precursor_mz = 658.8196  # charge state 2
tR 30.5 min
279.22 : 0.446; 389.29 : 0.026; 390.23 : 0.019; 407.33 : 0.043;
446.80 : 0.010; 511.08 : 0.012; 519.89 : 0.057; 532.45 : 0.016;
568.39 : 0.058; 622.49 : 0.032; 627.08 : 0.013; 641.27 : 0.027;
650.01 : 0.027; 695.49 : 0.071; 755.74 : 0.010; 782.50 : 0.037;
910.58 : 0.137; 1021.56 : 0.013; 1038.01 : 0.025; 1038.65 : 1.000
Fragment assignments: 279.22 -> y2, 407.33 -> y3, 622.49 -> y5, 532.45 -> b3, 695.49 -> b4, 782.50 -> b5, 910.58 -> b6, 1038.65 -> b7, 389.29 -> y3-H2O, 1021.56 -> b7-NH3, 650.01 -> p-H2O(2+)
Proposed sequence: [+229.1629]-QSSYSQQPY
Probability correct: 0.99
Other possibilities: n/a
Elemental formula: C55[13C]4H86N13[15N]O20; Calculated mass: 1315.6247 Da; Bond coverage: 5 of 8; Source protein: TATA-binding protein-associated factor 2N (TAF15, Q92804); Location: 75-83; Taxon: Homo sapiens; Observed mass: 1315.625 Da; Residues whose order the peaks leave open: Q1-S3, P8-Y9

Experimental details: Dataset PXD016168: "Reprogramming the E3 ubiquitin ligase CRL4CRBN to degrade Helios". Sample organism: Homo sapiens. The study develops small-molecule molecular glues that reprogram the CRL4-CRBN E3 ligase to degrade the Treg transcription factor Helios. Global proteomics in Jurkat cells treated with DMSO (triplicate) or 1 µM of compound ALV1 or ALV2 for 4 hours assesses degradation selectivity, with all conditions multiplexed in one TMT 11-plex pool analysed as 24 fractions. Sample details: run type: fraction series; strain: Jurkat; material: cells; health: T-cell acute lymphoblastic leukemia cell line; time: 4 hours; tmt channels: vehicle (DMSO) x3, ALV1 1 µM, ALV2 1 µM; fraction: 24. Protease for the digest: trypsin. Fragment spectra were generated by CID and measured on Orbitrap Fusion Lumos. Low-resolution MS/MS; allow 0.5 m/z on fragment masses.